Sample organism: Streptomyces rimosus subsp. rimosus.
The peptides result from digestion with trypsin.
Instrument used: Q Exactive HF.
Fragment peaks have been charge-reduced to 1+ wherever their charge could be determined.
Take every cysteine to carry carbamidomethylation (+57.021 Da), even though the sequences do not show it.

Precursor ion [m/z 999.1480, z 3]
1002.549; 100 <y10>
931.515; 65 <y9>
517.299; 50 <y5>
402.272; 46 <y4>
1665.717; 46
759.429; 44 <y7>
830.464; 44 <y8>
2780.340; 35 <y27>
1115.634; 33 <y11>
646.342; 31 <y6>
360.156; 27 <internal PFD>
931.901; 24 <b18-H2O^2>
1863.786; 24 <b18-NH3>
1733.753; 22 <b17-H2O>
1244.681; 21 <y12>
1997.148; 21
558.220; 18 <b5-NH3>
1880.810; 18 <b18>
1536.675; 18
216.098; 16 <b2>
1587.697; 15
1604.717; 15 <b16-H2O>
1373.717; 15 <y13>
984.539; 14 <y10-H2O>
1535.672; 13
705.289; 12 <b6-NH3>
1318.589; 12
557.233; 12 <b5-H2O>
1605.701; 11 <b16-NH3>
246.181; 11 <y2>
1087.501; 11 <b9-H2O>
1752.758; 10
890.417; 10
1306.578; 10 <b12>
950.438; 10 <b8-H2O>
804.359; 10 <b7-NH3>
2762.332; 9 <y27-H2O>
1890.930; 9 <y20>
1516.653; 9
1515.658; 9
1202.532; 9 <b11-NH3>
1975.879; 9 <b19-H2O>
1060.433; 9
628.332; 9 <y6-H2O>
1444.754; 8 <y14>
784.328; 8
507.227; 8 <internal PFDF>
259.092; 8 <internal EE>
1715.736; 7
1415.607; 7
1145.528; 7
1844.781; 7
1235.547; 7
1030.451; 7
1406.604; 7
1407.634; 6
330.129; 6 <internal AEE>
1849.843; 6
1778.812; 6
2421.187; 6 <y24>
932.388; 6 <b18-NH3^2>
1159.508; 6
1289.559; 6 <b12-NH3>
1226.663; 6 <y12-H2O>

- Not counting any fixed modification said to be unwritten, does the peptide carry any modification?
  Yep: deamidation on N25.

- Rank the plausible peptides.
  QSPFDFVFHGGSGSTAEEIATALEN[+0.9840]GVVK (almost certain, 99%)

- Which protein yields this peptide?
  Fructose-bisphosphate aldolase (fba2, A0ABY3Z4Z8), residues 241 to 269.

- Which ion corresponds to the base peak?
  m/z 1002.549 = y10; the last 10 residues (ATALENGVVK), charge 1+.